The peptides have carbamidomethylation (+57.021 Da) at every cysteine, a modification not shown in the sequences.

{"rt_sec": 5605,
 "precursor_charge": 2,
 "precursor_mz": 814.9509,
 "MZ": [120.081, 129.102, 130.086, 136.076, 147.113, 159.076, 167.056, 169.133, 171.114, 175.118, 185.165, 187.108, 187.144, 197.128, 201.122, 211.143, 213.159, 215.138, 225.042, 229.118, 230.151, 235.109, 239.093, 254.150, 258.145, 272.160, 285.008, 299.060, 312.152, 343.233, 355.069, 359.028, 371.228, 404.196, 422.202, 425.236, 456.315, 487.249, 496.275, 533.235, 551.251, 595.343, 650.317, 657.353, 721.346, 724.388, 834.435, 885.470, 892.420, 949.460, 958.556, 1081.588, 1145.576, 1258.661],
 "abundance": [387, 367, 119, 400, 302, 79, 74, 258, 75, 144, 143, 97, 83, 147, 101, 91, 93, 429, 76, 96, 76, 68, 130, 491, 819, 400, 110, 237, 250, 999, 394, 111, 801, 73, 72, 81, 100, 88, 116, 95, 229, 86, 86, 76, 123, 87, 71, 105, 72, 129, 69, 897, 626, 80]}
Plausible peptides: {"ITGVIPVDLAVEQM[+15.9949]K": 0.99}
Modified residues: oxidation on M14
Monoisotopic mass: 1627.8855 Da
Precursor mass error: +1.1 ppm
Matched intensity: 70%
Bonds covered: 11 of 14
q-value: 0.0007
Annotated peaks:
ion	m/z
y1	147.113
y3	422.202
y4	551.251
y5	650.317
y6	721.346
y7	834.435
y8	949.460
y10	1145.576
y11	1258.661
b2	215.138
b3	272.160
b4	371.228
y1-H2O	129.102
y1-NH3	130.086
y2-CH4SO	230.151
y3-H2O	404.196
y4-CH4SO	487.249
y4-H2O	533.235
y6-CH4SO	657.353
y8-CH4SO	885.470
y10-CH4SO	1081.588
b2-H2O	197.128
b3-H2O	254.150
a2	187.144
a4	343.233
int TGV	258.145
int PVD	312.152
int IPVD	425.236
int PVDLA	496.275
int PVDLAV	595.343

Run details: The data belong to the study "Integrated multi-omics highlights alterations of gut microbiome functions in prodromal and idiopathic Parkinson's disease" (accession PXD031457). Sample conditions: organism: human gut metagenome; material: feces. Proteins were cut into peptides with trypsin. The peptides were measured on Q Exactive HF.